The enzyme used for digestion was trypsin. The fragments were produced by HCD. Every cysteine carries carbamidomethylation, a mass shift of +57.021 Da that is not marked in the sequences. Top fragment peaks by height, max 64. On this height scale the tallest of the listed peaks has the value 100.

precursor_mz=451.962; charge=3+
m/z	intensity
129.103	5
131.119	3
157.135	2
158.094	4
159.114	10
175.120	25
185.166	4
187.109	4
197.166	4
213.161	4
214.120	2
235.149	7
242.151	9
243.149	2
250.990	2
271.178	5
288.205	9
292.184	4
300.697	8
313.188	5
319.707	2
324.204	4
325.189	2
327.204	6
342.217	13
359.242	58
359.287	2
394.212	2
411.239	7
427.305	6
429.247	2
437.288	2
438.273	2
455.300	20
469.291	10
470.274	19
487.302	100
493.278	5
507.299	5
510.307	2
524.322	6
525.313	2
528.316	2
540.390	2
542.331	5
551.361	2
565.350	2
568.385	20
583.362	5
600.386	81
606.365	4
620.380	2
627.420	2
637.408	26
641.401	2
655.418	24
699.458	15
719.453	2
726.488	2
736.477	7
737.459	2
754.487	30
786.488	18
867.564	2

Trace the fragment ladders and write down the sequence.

For the precursor at m/z 451.962 in charge state 3+, the neutral mass is 1352.864 Da.

y ladder from the C-terminus, baseline water + proton = 19.018:
y1 175.120: +156.102 = R
y2 288.205: +113.085 = L/I
y3 359.242: +71.037 = A
y4 487.302: +128.060 = Q
y5 600.386: +113.084 = L/I
y6 699.458: +99.072 = V
y7 786.488: +87.030 = S
Last y -> MH+ (whole peptide): 567.38 = an unassigned stretch

Reading from the N-terminal end, the b series starts at a proton (1.007):
b2 243.149: +242.142 = a gap, perhaps E + L/I, or K + N
b3 342.217: +99.068 = V
b4 455.300: +113.083 = L/I
b5 568.385: +113.085 = L/I
b6 655.418: +87.033 = S
b7 754.487: +99.069 = V
b8 867.564: +113.077 = L/I

Putting the steps together: {242.142}VLLSVLQALR. This is not a full sequence. Each L may be isoleucine.

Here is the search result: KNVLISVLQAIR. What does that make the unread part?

KN weighs 242.138, for the gap of 242.142.
Peptide mass: 1352.850 Da (calculated).

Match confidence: 0.90
Interpreted peaks: y4+ (487.302), y5+ (600.386), y3+ (359.242), b7+ (754.487), b6-H2O+ (637.408), y1+ (175.120), b6+ (655.418), b4+ (455.300), b5+ (568.385), y4-NH3+ (470.274), y7+ (786.488), y6+ (699.458), b3+ (342.217), internal-SV-CO (159.114), y4-H2O+ (469.291), internal-LQ (242.151), y2+ (288.205), y5++ (300.697), b7-H2O+ (736.477), a4+ (427.305), internal-NVL (327.204), y2-NH3+ (271.178), internal-LQA (313.188), y5-NH3+ (583.362), y1-NH3+ (158.094), b3-H2O+ (324.204), internal-VL-CO (185.166), internal-SV (187.109), y5-NH3++ (292.184), internal-VL (213.161), b8+ (867.564), a6+ (627.420), b2+ (243.149), a7+ (726.488), b4-NH3+ (438.273), a5+ (540.390), b7-NH3+ (737.459), b5-NH3+ (551.361), internal-NV (214.120), b4-H2O+ (437.288), b3-NH3+ (325.189)